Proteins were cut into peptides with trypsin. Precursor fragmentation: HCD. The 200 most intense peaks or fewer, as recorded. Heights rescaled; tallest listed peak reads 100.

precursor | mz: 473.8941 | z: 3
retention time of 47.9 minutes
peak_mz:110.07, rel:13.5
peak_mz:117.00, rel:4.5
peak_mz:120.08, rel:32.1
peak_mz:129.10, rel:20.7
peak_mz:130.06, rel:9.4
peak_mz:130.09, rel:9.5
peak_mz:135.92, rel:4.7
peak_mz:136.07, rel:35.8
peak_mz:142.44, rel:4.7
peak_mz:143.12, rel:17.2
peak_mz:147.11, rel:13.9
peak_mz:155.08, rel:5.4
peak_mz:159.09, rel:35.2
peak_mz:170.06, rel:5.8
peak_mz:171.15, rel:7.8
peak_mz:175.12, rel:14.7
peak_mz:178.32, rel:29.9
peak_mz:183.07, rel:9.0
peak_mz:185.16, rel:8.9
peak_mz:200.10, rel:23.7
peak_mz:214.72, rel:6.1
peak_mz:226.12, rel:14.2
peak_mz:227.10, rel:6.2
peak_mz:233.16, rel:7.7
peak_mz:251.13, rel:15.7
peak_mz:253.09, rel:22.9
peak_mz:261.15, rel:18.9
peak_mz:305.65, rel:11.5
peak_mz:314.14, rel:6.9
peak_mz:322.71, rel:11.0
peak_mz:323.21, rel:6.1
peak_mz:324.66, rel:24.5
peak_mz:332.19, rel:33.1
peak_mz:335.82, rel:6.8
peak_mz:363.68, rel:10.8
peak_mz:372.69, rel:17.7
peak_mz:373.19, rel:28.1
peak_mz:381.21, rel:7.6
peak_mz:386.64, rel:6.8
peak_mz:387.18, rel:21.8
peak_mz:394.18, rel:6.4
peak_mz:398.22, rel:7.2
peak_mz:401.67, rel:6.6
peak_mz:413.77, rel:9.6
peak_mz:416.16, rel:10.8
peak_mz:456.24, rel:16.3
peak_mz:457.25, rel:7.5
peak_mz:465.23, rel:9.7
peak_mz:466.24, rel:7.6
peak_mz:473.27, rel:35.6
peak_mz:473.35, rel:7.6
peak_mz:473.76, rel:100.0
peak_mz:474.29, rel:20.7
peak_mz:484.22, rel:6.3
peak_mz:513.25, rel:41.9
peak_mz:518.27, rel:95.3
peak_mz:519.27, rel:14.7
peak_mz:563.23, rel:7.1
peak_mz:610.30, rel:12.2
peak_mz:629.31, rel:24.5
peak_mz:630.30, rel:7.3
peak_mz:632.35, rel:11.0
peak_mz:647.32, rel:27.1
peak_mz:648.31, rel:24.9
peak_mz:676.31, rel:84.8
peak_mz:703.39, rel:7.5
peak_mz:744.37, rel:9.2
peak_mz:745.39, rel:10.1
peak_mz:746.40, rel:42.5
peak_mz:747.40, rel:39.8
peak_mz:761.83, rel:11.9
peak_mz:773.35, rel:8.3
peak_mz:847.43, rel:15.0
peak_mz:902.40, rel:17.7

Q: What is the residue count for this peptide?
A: The peptide has 11 residues.

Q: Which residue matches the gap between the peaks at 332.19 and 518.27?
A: Subtraction gives 186.08, which matches the residue mass of tryptophan (W) (186.08).

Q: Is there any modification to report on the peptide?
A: Nope.

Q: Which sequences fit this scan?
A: FLHDYPEWANK
Reliability: 0.99

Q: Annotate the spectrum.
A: 110.07 -> H immonium | 120.08 -> F immonium | 129.10 -> y1-H2O | 130.09 -> y1-NH3 | 136.07 -> Y immonium | 147.11 -> y1 | 159.09 -> W immonium | 227.10 -> int PE | 233.16 -> a2 | 251.13 -> y4-NH3^2 | 253.09 -> int HD | 261.15 -> b2 | 332.19 -> y3 | 363.68 -> y6-H2O^2 | 372.69 -> y6^2 | 387.18 -> b6^2 | 398.22 -> b3 | 416.16 -> int HDY | 484.22 -> int PEWA | 513.25 -> b4 | 518.27 -> y4 | 629.31 -> y5-H2O | 647.32 -> y5 | 648.31 -> a5 | 676.31 -> b5 | 744.37 -> y6 | 773.35 -> b6 | 902.40 -> b7

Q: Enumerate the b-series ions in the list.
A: b2, b3, b4, b5, b6 and b7.

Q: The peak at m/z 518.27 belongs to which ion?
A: The peak at m/z 518.27 is the ion y4, which here means the last 4 residues (WANK), charge 1+.

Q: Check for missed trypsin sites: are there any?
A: No missed cleavages.

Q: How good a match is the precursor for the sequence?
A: The computed m/z is 473.8946; the error is therefore -1.0 ppm.